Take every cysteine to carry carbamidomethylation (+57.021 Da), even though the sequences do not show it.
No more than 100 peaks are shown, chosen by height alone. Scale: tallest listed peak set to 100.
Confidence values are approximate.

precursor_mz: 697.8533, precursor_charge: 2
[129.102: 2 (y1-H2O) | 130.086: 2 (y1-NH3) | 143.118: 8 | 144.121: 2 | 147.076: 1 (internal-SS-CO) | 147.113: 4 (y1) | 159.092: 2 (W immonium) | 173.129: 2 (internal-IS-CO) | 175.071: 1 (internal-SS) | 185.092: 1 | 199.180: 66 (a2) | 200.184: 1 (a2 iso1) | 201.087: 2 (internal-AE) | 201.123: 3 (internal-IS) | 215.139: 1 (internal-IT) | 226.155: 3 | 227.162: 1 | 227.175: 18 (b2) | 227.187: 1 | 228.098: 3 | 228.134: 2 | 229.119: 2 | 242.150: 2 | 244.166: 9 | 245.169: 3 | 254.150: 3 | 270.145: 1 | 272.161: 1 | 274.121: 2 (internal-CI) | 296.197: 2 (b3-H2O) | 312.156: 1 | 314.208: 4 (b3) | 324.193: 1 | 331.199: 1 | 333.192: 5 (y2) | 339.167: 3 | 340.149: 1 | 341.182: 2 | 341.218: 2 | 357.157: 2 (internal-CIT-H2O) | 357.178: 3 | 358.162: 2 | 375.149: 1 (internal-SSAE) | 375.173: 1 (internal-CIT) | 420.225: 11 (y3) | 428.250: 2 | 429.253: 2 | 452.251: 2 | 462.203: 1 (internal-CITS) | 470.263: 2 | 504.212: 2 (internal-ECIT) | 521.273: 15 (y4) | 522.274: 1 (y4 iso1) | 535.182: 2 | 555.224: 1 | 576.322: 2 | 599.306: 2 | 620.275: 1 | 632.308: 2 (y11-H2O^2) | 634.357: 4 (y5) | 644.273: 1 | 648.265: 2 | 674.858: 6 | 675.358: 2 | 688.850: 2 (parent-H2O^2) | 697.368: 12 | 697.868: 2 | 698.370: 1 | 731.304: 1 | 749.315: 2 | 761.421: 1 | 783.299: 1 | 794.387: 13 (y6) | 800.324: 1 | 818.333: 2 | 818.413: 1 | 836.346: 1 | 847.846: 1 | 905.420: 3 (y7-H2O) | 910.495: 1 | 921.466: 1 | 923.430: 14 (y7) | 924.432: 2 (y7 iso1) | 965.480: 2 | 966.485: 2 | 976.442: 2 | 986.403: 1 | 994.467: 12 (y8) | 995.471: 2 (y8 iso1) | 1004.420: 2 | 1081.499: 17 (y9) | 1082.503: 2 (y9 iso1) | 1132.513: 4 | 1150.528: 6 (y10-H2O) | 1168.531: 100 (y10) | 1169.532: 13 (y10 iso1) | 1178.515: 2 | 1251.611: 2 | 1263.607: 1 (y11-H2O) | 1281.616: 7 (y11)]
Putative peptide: IISSAECITSWK
Assignment confidence: almost certain, 99%
Mods: only the fixed ones
Molecular formula: C61H99N15O20S
Cleavages seen: 11 of 11
Precursor neutral mass: 1393.692 Da
Stretches of unproven order: none

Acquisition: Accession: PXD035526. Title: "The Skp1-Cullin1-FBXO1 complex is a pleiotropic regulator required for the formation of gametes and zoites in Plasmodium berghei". Sample: Plasmodium berghei anka. Sample details: strain: ANKA; extract: anti-HA co-immunoprecipitation.